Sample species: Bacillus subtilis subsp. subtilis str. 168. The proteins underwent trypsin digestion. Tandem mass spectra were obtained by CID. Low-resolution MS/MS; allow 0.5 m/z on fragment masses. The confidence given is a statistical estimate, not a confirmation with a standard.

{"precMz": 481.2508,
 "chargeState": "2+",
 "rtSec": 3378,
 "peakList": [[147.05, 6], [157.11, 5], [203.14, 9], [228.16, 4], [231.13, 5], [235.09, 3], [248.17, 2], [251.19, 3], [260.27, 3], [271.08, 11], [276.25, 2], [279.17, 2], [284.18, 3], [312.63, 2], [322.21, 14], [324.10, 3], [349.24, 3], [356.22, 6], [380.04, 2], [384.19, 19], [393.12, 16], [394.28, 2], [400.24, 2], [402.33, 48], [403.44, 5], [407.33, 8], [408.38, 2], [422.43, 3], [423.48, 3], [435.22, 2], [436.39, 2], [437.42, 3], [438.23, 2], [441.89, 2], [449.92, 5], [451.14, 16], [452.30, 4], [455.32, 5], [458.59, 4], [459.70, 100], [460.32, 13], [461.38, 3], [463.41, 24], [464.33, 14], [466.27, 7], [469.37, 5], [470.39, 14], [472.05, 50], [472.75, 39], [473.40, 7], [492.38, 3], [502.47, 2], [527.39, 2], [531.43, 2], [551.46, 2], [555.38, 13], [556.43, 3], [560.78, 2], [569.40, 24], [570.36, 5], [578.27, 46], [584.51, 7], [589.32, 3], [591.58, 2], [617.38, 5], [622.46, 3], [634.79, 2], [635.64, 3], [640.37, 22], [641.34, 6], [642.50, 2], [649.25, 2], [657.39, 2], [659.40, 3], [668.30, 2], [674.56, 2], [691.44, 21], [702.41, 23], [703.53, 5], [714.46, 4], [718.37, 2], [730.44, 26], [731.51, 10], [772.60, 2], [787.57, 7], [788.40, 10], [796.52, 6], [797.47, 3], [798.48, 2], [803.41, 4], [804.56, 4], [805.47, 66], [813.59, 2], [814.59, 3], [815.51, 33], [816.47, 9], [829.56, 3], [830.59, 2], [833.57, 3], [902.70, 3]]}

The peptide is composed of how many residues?
Residues: 8.

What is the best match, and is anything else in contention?
1. (+43.01)-ININDTTK	90%

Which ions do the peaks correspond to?
147.05 y1, 248.17 y2, 349.24 y3, 578.27 y5, 691.44 y6, 805.47 y7, 157.11 b1, 271.08 b2, 384.19 b3, 714.46 b6, 815.51 b7, 788.40 y7-NH3, 356.22 a3, 470.39 a4, 472.05 p-H2O²⁺, 816.47 b7 13C

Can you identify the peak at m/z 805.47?
That peak, m/z 805.47, is y7: the last 7 residues (NINDTTK), charge 1+.

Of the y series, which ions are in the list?
y1, y2, y3, y5, y6 and y7.

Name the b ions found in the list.
b1, b2, b3, b6 and b7.